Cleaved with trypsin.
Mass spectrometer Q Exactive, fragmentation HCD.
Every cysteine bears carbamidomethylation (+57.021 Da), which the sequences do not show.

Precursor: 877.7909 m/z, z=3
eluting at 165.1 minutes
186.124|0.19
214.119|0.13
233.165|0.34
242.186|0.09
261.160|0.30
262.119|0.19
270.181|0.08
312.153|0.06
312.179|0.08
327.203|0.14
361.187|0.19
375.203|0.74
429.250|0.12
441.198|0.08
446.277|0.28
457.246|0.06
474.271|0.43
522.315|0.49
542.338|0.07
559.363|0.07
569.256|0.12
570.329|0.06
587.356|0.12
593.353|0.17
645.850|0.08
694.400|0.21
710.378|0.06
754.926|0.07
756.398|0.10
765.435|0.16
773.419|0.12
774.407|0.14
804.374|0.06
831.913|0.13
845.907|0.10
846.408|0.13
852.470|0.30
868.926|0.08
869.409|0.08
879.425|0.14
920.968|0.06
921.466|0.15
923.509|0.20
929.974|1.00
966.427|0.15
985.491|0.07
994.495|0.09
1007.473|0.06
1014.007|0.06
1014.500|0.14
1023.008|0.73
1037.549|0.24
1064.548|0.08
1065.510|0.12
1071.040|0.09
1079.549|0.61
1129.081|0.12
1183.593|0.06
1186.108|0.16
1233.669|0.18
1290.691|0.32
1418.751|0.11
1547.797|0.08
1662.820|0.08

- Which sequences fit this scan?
  IFNVLGEPVDEQGPVNASATAPIHR
Confidence in the match: 99%
Alternative assignments: -

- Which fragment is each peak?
  y_2 (312.179); y_4 (522.315); y_5 (593.353); y_6 (694.400); y_7 (765.435); y_8 (852.470); y_9 (923.509); y_10 (1037.549); y_12 (1233.669); y_13 (1290.691); y_13 2+ (645.850); y_14 (1418.751); y_15 (1547.797); y_15 2+ (774.407); y_16 (1662.820); y_16 2+ (831.913); y_18 2+ (929.974); y_19 2+ (994.495); y_20 2+ (1023.008); y_21 2+ (1079.549); y_22 2+ (1129.081); y_23 2+ (1186.108); b_2 (261.160); b_3 (375.203); b_4 (474.271); b_5 (587.356); b_7 (773.419); y_18-H2O 2+ (920.968); y_18-NH3 2+ (921.466); y_19-H2O 2+ (985.491); y_20-H2O 2+ (1014.007); y_20-NH3 2+ (1014.500); y_21-NH3 2+ (1071.040); b_4-NH3 (457.246); b_5-NH3 (570.329); b_7-NH3 (756.398); a_2 (233.165); a_4 (446.277); a_5 (559.363); int NV-CO (186.124); int NV (214.119); int FN (262.119); int VLG (270.181); int PVD (312.153); int NVL (327.203); int FNV (361.187); int EPVD (441.198); int PVDEQ (569.256)